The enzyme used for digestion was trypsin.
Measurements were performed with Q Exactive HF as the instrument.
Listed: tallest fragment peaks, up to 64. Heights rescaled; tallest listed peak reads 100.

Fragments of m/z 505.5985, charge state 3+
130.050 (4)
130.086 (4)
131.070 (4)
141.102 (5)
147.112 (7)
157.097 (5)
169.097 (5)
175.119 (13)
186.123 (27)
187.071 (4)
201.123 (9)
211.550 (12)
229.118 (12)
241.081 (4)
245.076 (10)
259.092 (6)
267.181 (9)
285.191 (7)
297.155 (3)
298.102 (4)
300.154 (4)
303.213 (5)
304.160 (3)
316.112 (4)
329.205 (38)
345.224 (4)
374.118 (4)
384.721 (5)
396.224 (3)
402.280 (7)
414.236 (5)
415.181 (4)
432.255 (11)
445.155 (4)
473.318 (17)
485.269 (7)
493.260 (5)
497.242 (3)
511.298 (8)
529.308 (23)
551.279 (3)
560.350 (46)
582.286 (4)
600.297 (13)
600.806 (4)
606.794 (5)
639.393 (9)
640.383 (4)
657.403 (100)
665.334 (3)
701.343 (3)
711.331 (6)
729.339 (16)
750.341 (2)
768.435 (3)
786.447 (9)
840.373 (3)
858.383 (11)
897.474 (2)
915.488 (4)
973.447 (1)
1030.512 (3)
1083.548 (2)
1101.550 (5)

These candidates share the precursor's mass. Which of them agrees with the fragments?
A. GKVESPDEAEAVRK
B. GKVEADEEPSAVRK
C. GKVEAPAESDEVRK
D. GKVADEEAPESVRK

The answer is B.

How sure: near certain
Interpreted peaks: 147.112 = y1, 303.213 = y2, 402.280 = y3, 473.318 = y4, 560.350 = y5, 657.403 = y6, 329.205 = y6++, 786.447 = y7, 915.488 = y8, 1030.512 = y9, 1101.550 = y10, 551.279 = y10++, 665.334 = y12++, 186.123 = b2, 285.191 = b3, 414.236 = b4, 485.269 = b5, 600.297 = b6, 729.339 = b7, 858.383 = b8, 606.794 = b12++, 130.086 = y1-NH3, 639.393 = y6-H2O, 768.435 = y7-H2O, 384.721 = y7-H2O++, 897.474 = y8-H2O, 1083.548 = y10-H2O, 169.097 = b2-NH3, 267.181 = b3-H2O, 396.224 = b4-H2O, 582.286 = b6-H2O, 711.331 = b7-H2O, 840.373 = b8-H2O, 701.343 = a7, 187.071 = internal AD, 201.123 = internal VE-CO, 229.118 = internal VE, 241.081 = internal EE-H2O, 245.076 = internal DE, 259.092 = internal EE, 298.102 = internal EAD-H2O, 300.154 = internal VEA, 316.112 = internal EAD, 374.118 = internal DEE, 415.181 = internal VEAD, 445.155 = internal EADE, 511.298 = internal PSAVR